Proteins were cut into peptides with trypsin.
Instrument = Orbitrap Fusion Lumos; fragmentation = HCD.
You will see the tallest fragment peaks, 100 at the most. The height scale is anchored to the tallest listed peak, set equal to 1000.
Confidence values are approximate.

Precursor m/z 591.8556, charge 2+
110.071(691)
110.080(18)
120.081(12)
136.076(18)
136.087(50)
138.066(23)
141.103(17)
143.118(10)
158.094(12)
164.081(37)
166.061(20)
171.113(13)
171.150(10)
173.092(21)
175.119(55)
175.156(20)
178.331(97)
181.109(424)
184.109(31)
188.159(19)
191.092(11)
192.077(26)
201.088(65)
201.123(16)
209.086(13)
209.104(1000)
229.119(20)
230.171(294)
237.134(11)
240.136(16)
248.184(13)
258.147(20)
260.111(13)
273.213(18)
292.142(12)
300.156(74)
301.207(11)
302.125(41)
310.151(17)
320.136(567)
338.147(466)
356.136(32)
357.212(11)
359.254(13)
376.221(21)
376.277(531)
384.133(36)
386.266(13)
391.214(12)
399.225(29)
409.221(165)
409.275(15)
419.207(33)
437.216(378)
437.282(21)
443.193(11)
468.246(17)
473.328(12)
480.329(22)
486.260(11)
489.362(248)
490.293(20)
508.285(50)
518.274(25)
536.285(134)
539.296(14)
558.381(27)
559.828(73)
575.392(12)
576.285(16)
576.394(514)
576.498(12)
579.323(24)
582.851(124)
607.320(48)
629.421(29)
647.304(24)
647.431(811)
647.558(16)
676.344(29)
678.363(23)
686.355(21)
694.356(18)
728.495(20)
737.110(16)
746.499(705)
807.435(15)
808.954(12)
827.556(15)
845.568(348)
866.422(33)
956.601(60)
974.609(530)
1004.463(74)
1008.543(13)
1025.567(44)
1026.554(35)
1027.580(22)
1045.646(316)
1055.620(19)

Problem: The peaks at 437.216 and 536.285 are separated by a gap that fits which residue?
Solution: A gap of 99.069 fits valine (V), residue mass 99.068.

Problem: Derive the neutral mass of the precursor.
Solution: 1181.697 Da, the result of (m/z minus 1.00728) times 2.

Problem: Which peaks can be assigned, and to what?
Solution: y1 = 376.277, y2 = 489.362, y3 = 576.394, y4 = 647.431, y5 = 746.499, y6 = 845.568, y7 = 974.609, y8 = 1045.646, b2 = 209.104, b3 = 338.147, b4 = 437.216, b5 = 536.285, b6 = 607.320, b7 = 694.356, b8 = 807.435, y1-17 = 359.254, y3-18 = 558.381, y4-18 = 629.421, y5-18 = 728.495, y6-18 = 827.556, y7-18 = 956.601, b2-18 = 191.092, b3-18 = 320.136, b4-18 = 419.207, b5-18 = 518.274, b7-18 = 676.344, a2 = 181.109, a3 = 310.151, a4 = 409.221, a6 = 579.323, precursor-18^2+ = 582.851, VA-28 internal = 143.118, VA internal = 171.113, AE-28 internal = 173.092, AE internal = 201.088, SI internal = 201.123, EV internal = 229.119, VAS-18 internal = 240.136, VAS internal = 258.147, AEV internal = 300.156, VVAS internal = 357.212, AEVV internal = 399.225, imm H = 110.071, cleaved tag = 230.171

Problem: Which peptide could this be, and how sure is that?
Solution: HAEVVASIK(tmt)
Estimated confidence: secure

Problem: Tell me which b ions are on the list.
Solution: b2, b3, b4, b5, b6, b7 and b8.

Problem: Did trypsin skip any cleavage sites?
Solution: There are none.